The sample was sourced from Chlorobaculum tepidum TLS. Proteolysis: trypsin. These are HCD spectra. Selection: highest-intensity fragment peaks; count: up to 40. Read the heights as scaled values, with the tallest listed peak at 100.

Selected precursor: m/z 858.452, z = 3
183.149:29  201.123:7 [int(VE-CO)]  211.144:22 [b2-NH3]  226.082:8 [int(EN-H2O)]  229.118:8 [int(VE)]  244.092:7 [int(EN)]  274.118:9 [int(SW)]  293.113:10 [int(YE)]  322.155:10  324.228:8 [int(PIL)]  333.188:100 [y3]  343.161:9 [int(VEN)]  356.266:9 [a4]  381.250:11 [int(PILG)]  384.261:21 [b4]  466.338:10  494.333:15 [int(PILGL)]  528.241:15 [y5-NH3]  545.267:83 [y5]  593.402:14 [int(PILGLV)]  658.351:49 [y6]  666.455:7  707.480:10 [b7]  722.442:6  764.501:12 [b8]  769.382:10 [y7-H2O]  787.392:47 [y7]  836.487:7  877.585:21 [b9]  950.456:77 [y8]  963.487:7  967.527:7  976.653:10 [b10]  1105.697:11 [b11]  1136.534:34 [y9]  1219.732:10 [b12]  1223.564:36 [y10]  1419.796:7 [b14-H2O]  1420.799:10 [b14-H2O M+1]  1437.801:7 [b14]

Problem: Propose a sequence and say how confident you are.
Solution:
  KVGVPILGLVENMSWYELPDGTR [secure]

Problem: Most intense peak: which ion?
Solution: The signal at m/z 333.188 is annotated y3: the last 3 residues (GTR), charge 1+.

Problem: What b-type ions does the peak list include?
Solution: b4, b7, b8, b9, b10, b11, b12 and b14.

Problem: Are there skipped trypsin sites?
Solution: Missed cleavages: 1; C-terminal to K1.